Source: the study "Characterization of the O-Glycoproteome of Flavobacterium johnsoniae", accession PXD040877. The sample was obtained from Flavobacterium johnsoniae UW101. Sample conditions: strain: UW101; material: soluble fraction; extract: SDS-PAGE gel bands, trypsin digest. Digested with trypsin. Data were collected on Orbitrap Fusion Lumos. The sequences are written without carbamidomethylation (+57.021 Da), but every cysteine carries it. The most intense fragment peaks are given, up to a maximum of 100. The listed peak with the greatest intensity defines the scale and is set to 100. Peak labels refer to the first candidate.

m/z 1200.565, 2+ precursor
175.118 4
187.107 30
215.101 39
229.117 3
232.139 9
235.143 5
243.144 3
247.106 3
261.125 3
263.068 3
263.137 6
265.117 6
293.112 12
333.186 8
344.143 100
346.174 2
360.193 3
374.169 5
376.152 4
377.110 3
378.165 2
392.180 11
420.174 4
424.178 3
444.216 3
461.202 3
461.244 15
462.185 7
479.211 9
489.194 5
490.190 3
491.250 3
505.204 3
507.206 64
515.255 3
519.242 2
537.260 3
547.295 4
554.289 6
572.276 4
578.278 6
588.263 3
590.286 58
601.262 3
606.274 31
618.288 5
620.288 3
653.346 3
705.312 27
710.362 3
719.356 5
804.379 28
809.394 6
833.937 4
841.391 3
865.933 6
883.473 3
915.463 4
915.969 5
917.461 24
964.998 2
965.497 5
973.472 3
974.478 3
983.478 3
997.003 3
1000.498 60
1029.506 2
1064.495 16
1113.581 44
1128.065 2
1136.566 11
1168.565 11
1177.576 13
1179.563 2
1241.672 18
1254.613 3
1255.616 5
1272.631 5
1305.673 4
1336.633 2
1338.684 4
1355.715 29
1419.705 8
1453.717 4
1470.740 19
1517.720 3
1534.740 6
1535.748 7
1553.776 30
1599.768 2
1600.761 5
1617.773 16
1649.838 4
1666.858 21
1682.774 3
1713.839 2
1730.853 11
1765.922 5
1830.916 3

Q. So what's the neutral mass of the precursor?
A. The neutral mass is 2399.115 Da, from (m/z − 1.00728) × 2.

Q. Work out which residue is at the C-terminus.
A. Arginine (R)

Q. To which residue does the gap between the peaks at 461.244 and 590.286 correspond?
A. Measured gap 129.042 versus residue mass 129.043: a match to glutamate (E).

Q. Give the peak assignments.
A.
ion	m/z
y1 +R	175.118
y2 +G	232.139
y3 +T	333.186
y4 +Q	461.244
y5 +E	590.286
y6 +D	705.312
y7 +V	804.379
y8 +I	917.461
y9 +M[Oxidation]	1064.495
y10 +I	1177.576
y11 +K	1305.673
y11++	653.346
y12 +N	1419.705
y12++	710.362
y13 +D	1534.740
y14++ +M[Oxidation]	841.391
b2 +DV	215.101
b3 +E	344.143
b4 +Y	507.206
b5 +V	606.274
b6 +I	719.356
b11	1336.633
y4-NH3	444.216
y5-H2O	572.276
y9-CH4SO	1000.498
y10-CH4SO	1113.581
y11-CH4SO	1241.672
y12-CH4SO	1355.715
y13-CH4SO	1470.740
y13-NH3	1517.720
y14-CH4SO	1617.773
y14-CH4SO++	809.394
y15-CH4SO	1730.853
b4-H2O	489.194
b5-H2O	588.263
b11-CH4SO	1272.631
a2	187.107
a4	479.211
a5	578.278
precursor-CH4SO++	1168.565
internal VE	229.117
internal YV-CO	235.143
internal NK	243.144
internal IM[Oxidation]	261.125
internal M[Oxidation]D	263.068
internal YV	263.137
internal EY-CO	265.117
internal EY	293.112
internal VIM[Oxidation]	360.193
internal VEY-H2O	374.169
internal IM[Oxidation]D	376.152
internal M[Oxidation]DN	377.110
internal VEY	392.180
internal IM[Oxidation]DN	490.190
internal VEYV	491.250
internal M[Oxidation]DNK	505.204
y13 isotope	1535.748

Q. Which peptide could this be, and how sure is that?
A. {"DVEYVIM[Oxidation]DNKIM[Oxidation]IVDEQTGR": 0.99}

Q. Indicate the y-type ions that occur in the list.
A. y1, y2, y3, y4, y5, y6, y7, y8, y9, y10, y11, y12, y13 and y14.

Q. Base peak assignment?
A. The peak at m/z 344.143 is the ion b3, which here means the first 3 residues (DVE), charge 1+.

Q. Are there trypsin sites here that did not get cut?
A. Total missed: 1 (after K10).

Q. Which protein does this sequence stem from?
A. Protein translocase subunit SecA (secA, A5F9W6), residues 503 to 522.